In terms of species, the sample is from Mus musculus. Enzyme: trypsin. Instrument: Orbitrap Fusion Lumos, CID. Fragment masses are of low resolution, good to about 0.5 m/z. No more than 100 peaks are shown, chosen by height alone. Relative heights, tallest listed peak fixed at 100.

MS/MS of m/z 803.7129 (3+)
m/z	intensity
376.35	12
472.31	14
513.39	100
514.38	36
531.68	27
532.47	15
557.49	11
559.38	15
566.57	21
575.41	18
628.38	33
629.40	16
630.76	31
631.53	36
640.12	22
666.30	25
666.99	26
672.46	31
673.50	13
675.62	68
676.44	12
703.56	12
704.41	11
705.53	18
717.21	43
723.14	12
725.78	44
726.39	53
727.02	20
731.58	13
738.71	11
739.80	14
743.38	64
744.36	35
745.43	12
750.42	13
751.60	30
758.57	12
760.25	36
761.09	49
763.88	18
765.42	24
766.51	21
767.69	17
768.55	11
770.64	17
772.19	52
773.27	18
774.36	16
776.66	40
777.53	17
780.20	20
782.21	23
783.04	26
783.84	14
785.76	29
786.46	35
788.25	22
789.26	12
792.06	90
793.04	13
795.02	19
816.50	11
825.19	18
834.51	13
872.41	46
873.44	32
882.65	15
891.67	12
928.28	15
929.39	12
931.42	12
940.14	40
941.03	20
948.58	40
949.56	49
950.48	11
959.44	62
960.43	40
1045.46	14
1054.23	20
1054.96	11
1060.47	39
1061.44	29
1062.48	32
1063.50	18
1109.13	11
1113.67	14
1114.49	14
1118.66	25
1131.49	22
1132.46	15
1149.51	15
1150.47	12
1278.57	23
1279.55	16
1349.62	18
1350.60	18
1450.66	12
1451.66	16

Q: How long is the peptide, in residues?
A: 20 amino acid residues.

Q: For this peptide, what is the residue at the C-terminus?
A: Arginine, written R.

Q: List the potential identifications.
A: [TMT6plex]-ELSLEM[Oxidation]GGSEATSEDDPLQR [almost certain, 99%]

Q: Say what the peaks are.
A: 472.31: b2; 513.39: y4; 514.38: y4 isotope; 559.38: b3; 566.57: y10++; 628.38: y5; 629.40: y5 isotope; 630.76: y11++; 672.46: b4; 673.50: b4 isotope; 675.62: b11++; 725.78: b12++; 731.58: y14++; 743.38: y6; 744.36: y6 isotope; 872.41: y7; 873.44: y7 isotope; 891.67: b15++; 940.14: b16-H2O++; 948.58: b6; 959.44: y8; 960.43: y8 isotope; 1054.23: b18++; 1060.47: y9; 1061.44: y9 isotope; 1062.48: b8; 1063.50: b8 isotope; 1109.13: b19-H2O++; 1131.49: y10; 1132.46: y10 isotope; 1149.51: b9; 1150.47: b9 isotope; 1278.57: b10; 1279.55: b10 isotope; 1349.62: b11; 1350.60: b11 isotope; 1450.66: b12

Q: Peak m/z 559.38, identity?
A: Ion b3 is the peak at m/z 559.38: the first 3 residues (ELS), charge 1+.

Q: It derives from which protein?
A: Anion exchange protein 3 (Slc4a3, P16283), residues 657 to 676.

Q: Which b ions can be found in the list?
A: b2, b3, b4, b6, b8, b9, b10, b11, b12, b15 and b18.

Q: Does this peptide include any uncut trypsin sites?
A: No missed sites.